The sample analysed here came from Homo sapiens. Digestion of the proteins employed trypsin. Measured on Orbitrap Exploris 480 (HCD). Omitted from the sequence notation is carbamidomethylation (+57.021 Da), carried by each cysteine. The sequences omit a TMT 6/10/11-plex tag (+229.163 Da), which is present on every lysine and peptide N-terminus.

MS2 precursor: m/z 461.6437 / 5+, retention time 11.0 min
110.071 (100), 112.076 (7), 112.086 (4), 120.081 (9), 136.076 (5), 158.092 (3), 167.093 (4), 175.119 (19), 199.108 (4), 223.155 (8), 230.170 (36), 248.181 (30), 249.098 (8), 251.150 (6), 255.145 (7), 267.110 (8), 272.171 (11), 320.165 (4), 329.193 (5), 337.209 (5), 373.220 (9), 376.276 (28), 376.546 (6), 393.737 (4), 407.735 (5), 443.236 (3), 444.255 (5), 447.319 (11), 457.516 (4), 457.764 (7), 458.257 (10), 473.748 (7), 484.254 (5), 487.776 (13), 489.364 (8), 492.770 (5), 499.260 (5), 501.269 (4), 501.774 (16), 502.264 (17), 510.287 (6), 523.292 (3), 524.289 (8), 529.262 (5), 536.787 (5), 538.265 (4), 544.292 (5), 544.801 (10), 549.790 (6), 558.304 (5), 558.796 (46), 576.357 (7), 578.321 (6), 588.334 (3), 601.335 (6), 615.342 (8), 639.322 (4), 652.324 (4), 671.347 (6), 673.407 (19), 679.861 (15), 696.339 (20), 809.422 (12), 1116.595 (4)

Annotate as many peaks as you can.
110.07: H immonium; 558.80: b8 2+; 230.17: whole tag; 696.34: y6; 175.12: y1; 502.26: y4; 501.77: b7 2+; 679.86: b10 2+; 809.42: y7; 272.17: y2; 458.26: b6 2+; 373.22: y3; 223.16: internal HL-CO; 249.10: internal EH-H2O; 267.11: internal EH; 615.34: b9 2+; 473.75: y8 2+; 255.15: y2-NH3; 251.15: internal HL; 671.35: b10-NH3 2+; 549.79: b8-H2O 2+; 492.77: b7-H2O 2+; 484.25: y4-H2O; 499.26: b11 3+; 407.74: b5 2+; 529.26: y9-H2O 2+; 320.17: y5 2+; 1116.60: b8; 112.09: R-NH3 immonium; 538.27: y9 2+; 199.11: internal PT; 639.32: y5; 158.09: y1-NH3

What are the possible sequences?
1. TRPTETSNLEHLGHETPR, high

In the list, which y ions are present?
y1, y2, y3, y4, y5, y6, y7, y8 and y9.